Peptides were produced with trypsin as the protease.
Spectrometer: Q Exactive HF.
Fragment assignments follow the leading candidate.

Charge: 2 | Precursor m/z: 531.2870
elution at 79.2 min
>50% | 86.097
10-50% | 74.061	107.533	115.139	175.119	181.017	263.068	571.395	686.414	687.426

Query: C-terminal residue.
R, that is, arginine.

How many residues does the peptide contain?
The peptide is 9 residues long.

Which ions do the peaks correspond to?
175.119  y1 +R
571.395  y5
686.414  y6 +D
263.068  b2 +M(+15.99)D
86.097  imm. L/I

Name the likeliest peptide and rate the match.
1. M(+15.99)DIDLGLLR (prob. 0.99)

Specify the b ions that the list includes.
b2.

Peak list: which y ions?
y1, y5 and y6.